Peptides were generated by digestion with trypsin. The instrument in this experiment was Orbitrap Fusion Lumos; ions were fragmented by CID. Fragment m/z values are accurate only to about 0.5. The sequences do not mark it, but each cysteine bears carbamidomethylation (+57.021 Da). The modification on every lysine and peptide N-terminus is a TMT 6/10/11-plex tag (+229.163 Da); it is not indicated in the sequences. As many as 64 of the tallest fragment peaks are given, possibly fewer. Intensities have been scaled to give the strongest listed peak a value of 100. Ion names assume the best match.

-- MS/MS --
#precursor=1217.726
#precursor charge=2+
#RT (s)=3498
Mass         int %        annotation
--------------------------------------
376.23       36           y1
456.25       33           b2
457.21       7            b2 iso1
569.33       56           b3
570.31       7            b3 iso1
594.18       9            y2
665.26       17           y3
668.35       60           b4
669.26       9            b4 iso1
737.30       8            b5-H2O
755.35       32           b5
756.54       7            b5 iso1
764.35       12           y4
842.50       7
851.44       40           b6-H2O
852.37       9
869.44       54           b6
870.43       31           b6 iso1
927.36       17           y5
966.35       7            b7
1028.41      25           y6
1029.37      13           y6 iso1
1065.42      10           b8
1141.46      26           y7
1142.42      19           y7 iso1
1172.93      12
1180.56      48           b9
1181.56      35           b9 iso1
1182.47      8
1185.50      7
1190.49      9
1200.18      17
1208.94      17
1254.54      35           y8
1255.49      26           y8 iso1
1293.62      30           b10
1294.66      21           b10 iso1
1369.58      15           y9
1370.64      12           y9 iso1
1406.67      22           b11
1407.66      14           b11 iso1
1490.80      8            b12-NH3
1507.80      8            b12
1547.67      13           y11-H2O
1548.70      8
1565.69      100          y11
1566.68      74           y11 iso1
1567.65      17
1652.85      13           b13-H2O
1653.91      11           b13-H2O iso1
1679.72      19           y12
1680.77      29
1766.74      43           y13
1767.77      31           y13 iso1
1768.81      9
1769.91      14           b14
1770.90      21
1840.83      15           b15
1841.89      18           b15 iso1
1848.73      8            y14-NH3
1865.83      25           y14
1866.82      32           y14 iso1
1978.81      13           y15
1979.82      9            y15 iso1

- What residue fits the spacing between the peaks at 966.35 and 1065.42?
  The step is 99.07; valine (V) has residue mass 99.07 and matches it.

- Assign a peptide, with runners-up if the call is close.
    LLIVSNPVDILTYVAW[Dioxidation]K [fairly confident]

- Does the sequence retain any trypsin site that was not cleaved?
  No.

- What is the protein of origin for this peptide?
  L-lactate dehydrogenase A chain (LDHA, P00338), residues 133 to 149 (other genes whose proteins hold it: 1).